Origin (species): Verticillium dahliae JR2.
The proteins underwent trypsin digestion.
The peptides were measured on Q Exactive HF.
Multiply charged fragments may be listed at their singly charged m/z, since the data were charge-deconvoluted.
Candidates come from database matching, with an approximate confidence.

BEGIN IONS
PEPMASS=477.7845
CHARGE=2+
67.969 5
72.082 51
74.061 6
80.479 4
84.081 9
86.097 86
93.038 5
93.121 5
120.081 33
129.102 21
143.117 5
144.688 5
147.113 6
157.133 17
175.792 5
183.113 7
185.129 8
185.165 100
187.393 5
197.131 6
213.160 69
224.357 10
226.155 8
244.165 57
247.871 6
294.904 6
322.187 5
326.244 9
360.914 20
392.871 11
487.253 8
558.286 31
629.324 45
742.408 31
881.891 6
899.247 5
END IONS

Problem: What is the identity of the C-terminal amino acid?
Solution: K = lysine.

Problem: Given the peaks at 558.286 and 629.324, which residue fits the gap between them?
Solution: The gap amounts to 71.038; the matching residue is alanine (A) at residue mass 71.037.

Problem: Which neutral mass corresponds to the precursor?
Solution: 953.554 Da, where the mass equals 2 times (m/z − 1.00728).

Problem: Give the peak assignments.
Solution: 147.113 (y1 +K), 244.165 (y2 +P), 487.253 (y5 +GGE), 558.286 (y6 +A), 629.324 (y7 +A), 742.408 (y8 +L), 213.160 (b2 +VL), 326.244 (b3 +L), 129.102 (y1-H2O), 226.155 (y2-H2O), 185.165 (a2), 157.133 (int. LA-CO), 185.129 (int. LA), 72.082 (V immonium), 84.081 (K-NH3 immonium), 86.097 (L/I immonium)

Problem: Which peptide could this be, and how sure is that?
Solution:
1. VLLAAGGEPK	0.99

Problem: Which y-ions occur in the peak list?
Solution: y1, y2, y5, y6, y7 and y8.